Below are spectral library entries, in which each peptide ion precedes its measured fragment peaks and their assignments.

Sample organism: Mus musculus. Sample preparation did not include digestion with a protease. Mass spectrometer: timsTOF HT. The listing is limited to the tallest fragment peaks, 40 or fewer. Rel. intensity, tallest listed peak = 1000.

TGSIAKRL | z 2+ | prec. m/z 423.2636
228.095 = 28 <b3-H2O>
246.108 = 43 <b3>
285.202 = 22 <int(KR)>
287.686 = 19
288.201 = 39 <y2>
300.713 = 68 <y5^2>
303.211 = 20
307.193 = 20
313.187 = 37
316.197 = 33
335.226 = 16 <y6-H2O^2>
341.182 = 19 <b4-H2O>
344.227 = 73 <y6^2>
356.238 = 23 <int(AKR)>
357.715 = 49 <b7^2>
363.735 = 54 <y7-H2O^2>
366.722 = 85
372.740 = 166 <y7^2>
374.251 = 145
399.271 = 28 <y3-NH3>
414.258 = 92 <parent-H2O^2>
416.299 = 215 <y3>
452.295 = 15
470.310 = 105 <y4-NH3>
487.336 = 1000 <y4>
497.319 = 21
499.337 = 21
556.357 = 26
574.367 = 104
583.395 = 20 <y5-NH3>
596.355 = 18
600.419 = 356 <y5>
600.440 = 20
631.389 = 99
669.448 = 36 <y6-H2O>
670.426 = 48 <y6-NH3>
687.452 = 406 <y6>
726.461 = 41 <y7-H2O>
727.452 = 41 <y7-NH3>
744.472 = 332 <y7>
Chance of being right: 0.99

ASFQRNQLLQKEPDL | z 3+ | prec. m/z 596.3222
302.163 = 316
310.218 = 422
337.671 = 284
344.180 = 1000 <y3>
361.693 = 424
373.468 = 334
391.464 = 326
416.708 = 576 <b7^2>
421.738 = 292 <y7^2>
429.724 = 390
450.742 = 576
459.252 = 533
473.242 = 342
473.253 = 459 <b8^2>
499.288 = 902 <int(LQKE)>
512.575 = 292
514.798 = 281
515.796 = 371
518.987 = 300
547.281 = 385
553.564 = 289
563.569 = 401
570.598 = 281
582.471 = 340
584.634 = 340
590.308 = 446 <b5>
722.391 = 467 <b12^2>
729.379 = 700 <y6>
740.035 = 276
742.810 = 292
749.893 = 313
809.918 = 276
810.908 = 318
814.946 = 382 <y13^2>
828.438 = 366 <b14^2>
828.934 = 554 <b14^2 13C>
829.415 = 337
832.413 = 491 <b7>
842.462 = 926 <y7>
850.029 = 276
Chance of being right: 0.99